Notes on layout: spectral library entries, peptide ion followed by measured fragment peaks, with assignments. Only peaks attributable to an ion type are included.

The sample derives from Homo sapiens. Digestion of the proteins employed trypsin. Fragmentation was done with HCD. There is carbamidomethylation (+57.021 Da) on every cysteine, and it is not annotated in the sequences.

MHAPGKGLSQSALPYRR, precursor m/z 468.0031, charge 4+
<pre>
104.05 <0.227> <imm M>
110.07 <0.384> <imm H>
112.09 <0.039> <imm R-17>
136.08 <0.113> <imm Y>
141.10 <0.153> <internal-AP-28>
143.12 <0.124> <internal-GL-28>
155.08 <0.054> <internal-PG>
169.10 <0.079> <internal-AP>
171.11 <0.046> <internal-GL>
175.12 <0.241> <y1>
181.11 <0.176> <internal-HA-28>
186.12 <0.117> <internal-GK>
201.12 <0.053> <internal-LS>
209.10 <0.382> <internal-HA>
216.10 <0.059> <internal-SQ>
241.11 <0.201> <a2>
269.11 <1.000> <b2>
283.18 <0.152> <internal-PGK>
296.17 <0.105> <y4^2>
322.13 <0.043> <b3-18>
340.14 <0.347> <b3>
388.23 <0.039> <y6^2>
431.75 <0.196> <y7^2>
435.24 <0.350> <y16^4>
435.49 <0.306> <y16^4+i>
459.24 <0.046> <b14^3>
459.27 <0.044> <y12^3>
459.60 <0.056> <y12^3+i>
478.27 <0.070> <y13^3>
487.26 <0.050> <y8-17^2>
494.22 <0.049> <b5>
495.78 <0.154> <y8^2>
510.62 <0.803> <y14^3>
534.30 <0.386> <y15^3>
539.29 <0.644> <y9^2>
574.31 <0.133> <y4-17>
579.99 <0.061> <y16^3>
591.34 <0.123> <y4>
595.83 <0.129> <y10^2>
624.35 <0.791> <y11^2>
688.39 <0.122> <y12^2>
716.90 <0.447> <y13^2>
765.43 <0.338> <y14^2>
</pre>
Match confidence: confident

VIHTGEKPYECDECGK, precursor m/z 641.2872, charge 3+
<pre>
147.11 <0.101> <y1>
185.16 <0.281> <a2>
204.13 <0.028> <y2>
213.16 <0.032> <b2>
239.11 <0.134> <internal-HT>
251.15 <0.037> <internal-IH>
288.12 <0.024> <internal-TGE>
332.21 <0.034> <b3-18>
350.22 <0.227> <b3>
364.16 <0.045> <y3>
493.21 <0.085> <y4>
513.28 <0.033> <b9^2>
570.57 <1.000> <y14^3>
579.22 <0.032> <y9^2>
579.71 <0.039> <y9^2+i>
608.26 <0.129> <y15^3>
635.28 <0.215> <precursor-18^3>
635.62 <0.285> <precursor-17^3>
643.27 <0.040> <y10^2>
736.30 <0.174> <y12^2>
768.26 <0.111> <y6>
786.82 <0.634> <y13^2>
846.34 <0.054> <y14-18^2>
855.35 <0.324> <y14^2>
897.31 <0.051> <y7>
1060.36 <0.045> <y8>
1157.42 <0.210> <y9>
</pre>
Match confidence: confident